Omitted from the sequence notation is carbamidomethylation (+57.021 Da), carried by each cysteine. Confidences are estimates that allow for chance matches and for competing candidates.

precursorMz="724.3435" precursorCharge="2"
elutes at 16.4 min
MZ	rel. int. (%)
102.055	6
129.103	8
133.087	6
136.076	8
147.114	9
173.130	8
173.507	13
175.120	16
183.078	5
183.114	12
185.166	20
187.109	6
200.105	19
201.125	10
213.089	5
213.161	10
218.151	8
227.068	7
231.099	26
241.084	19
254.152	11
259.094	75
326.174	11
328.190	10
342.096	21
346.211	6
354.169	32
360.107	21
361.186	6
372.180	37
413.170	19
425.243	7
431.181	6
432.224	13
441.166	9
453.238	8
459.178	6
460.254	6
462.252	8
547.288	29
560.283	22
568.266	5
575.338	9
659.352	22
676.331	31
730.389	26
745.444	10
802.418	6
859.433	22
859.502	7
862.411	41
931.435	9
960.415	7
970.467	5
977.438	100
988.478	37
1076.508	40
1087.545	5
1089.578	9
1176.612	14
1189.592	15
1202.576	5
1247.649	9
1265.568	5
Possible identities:
  EELVDWESNQAK, probability 0.99
PTMs: none
Elemental formula: C62H94N16O24
Monoisotopic mass: 1446.6627 Da
Precursor mass error: +6.7 ppm
Intensity explained: 57%
Bonds covered: 10 of 11
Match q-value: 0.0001
Protein's organism: Saccharomyces cerevisiae
Precursor neutral mass: 1446.672 Da
Residues the ladder does not order: none
Peak assignments: a1 at 102.055; y1-H2O at 129.103; y1 at 147.114; internal LV-CO at 185.166; internal QA at 200.105; y2-NH3 at 201.125; internal LV at 213.161; y2 at 218.151; a2 at 231.099; b2-H2O at 241.084; b2 at 259.094; internal LVD at 328.190; y3 at 346.211; b3-H2O at 354.169; b3 at 372.180; b4-H2O at 453.238; y4 at 460.254; y5 at 547.288; b5-H2O at 568.266; y6 at 676.331; y7 at 862.411; y8-NH3 at 960.415; y8 at 977.438; y9 at 1076.508; y10 at 1189.592

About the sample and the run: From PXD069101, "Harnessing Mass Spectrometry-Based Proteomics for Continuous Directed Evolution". Taxonomy: Saccharomyces cerevisiae. The sample: method: nano C18 LC, Orbitrap Fusion DDA, label-free. Proteins were proteolysed with trypsin. The technique used to fragment the peptides was HCD.